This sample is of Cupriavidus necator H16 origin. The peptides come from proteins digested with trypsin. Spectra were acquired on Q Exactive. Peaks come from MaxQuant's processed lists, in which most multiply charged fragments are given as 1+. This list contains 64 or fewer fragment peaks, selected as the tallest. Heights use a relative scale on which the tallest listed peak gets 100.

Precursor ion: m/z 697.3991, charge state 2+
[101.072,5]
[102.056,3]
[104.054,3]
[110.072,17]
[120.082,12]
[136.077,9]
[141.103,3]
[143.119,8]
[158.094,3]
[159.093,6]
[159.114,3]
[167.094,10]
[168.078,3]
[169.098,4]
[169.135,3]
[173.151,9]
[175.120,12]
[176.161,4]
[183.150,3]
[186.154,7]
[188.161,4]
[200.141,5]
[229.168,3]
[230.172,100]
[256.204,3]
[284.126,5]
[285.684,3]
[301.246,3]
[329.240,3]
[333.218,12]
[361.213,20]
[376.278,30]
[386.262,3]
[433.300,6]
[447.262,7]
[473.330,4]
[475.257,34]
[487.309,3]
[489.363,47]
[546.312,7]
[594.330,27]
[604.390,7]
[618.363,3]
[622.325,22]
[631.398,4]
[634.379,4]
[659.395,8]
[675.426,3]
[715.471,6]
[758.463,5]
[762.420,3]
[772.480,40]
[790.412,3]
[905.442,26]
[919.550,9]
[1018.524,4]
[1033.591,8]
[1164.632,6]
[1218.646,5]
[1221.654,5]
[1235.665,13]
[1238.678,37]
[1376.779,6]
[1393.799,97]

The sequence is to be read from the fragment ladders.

The neutral mass of the precursor (m/z 697.3991, 2+) is 1392.784 Da.

y series, reading in from the C-terminus, initial value water plus a proton (19.018):
y1 376.278: +357.260 = K(+229.16)
y2 489.363: +113.085 = L/I
y3 604.390: +115.027 = D
y4 675.426: +71.036 = A
y5 772.480: +97.054 = P
y6 919.550: +147.070 = F
y7 1033.591: +114.041 = N
Beyond the last y ion, up to the whole peptide (MH+): 360.20 = M with the terminal +229.16

b ladder, starting at 1.007 for a proton, read from the N-terminus:
b1 361.213: +360.206 = M with the terminal +229.16
b2 475.257: +114.044 = N
b3 622.325: +147.068 = F
b5 790.412: +168.087 = tentatively A + P, order unknown
b6 905.442: +115.030 = D
b7 1018.524: +113.082 = L/I
Step from the last b ion to MH+ less water: 357.26 = K(+229.16)

Calculated mass 1392.784 Da; matched peptide [TMT6plex]-MNFPADLK[TMT6plex]. The steps do not tell L from I, so the letters chosen there are not shown by the ladders.

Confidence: almost certain, 99%
Fragment assignments: 104.054: M immonium, 120.082: F immonium, 141.103: int PA-CO, 169.098: int PA, 230.172: intact tag, 284.126: int PAD, 333.218: a1+, 361.213: b1+, 376.278: y1+, 447.262: a2+, 475.257: b2+, 489.363: y2+, 594.330: a3+, 604.390: y3+, 622.325: b3+, 675.426: y4+, 762.420: a5+, 772.480: y5+, 790.412: b5+, 905.442: b6+, 919.550: y6+, 1018.524: b7+, 1033.591: y7+, 1393.799: prec+